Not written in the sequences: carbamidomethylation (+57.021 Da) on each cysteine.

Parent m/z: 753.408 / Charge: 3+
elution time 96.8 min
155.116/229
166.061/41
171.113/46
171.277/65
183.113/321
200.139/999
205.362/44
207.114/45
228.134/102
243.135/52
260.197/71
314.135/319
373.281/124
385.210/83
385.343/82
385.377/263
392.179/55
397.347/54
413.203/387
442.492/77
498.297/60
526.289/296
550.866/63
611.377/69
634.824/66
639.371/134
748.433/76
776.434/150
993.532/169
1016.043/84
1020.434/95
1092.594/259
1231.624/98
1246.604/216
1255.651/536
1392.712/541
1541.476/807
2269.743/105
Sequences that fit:
  NLPTDVILHYVDNYLDLLK | high, 90%
Modified residues: none; Elemental formula: C105H164N24O31; Theoretical neutral mass: 2257.1994 Da; From protein: Signal peptide peptidase SppA (sppA, A0A0B7GW95); Measured neutral mass: 2257.202 Da; Stretches of unproven order: N1-L2, P3-L8, D12-D16, L18-K19
Ions assigned: 200.139 -> a2; 228.134 -> b2; 260.197 -> y2; 314.135 -> int. PTD; 373.281 -> y3; 392.179 -> int. YLD; 413.203 -> int. PTDV; 526.289 -> int. PTDVI; 639.371 -> int. PTDVIL; 993.532 -> y8; 1016.043 -> y17²⁺; 1092.594 -> y9; 1255.651 -> y10; 1392.712 -> y11

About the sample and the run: The sample: organism: Treponema phagedenis; material: cell pellet. The protease here was trypsin. Instrument for these spectra: Q Exactive.